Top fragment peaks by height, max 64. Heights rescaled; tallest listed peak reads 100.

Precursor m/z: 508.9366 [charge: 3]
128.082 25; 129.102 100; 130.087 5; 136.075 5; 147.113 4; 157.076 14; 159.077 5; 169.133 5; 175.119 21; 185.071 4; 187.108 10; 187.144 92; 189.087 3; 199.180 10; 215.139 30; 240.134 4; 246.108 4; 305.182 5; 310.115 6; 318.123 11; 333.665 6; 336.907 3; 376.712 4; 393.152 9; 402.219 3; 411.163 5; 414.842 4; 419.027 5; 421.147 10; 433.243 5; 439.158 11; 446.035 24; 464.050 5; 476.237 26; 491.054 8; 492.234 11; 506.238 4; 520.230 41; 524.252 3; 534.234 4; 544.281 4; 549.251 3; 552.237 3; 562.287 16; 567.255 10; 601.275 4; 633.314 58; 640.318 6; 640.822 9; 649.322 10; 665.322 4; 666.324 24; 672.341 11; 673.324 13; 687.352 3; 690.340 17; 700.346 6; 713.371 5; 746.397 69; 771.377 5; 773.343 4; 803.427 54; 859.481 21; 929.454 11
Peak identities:
746.397 → y6
633.314 → y5
520.230 → y4
666.324 → b6
859.481 → y7
175.119 → y1
439.158 → internal EGDH
318.123 → y2-NH3
649.322 → y11^2
310.115 → internal GDH
640.318 → y11-H2O^2
333.665 → b6^2
713.371 → y12^2
Likeliest peptide: VKEGDHIIIGQC(cam)R
Confidence in the match: medium
Alternative assignments: VKEGDHLIIGQC(cam)R [very low]
Mass alone cannot separate the I and L versions.
Observed mass: 1523.788 Da

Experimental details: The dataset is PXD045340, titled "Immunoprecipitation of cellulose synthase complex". Species: Arabidopsis thaliana. Conditions of this sample: material: seedlings; genotype: expressing LTi6b-GFP; treatment: control bait LTi6b-GFP; time: 10 days old; extract: GFP-Trap immunoprecipitation, on-bead trypsin digest. Protein digestion was performed with trypsin. How were the spectra acquired? On Q Exactive, using HCD.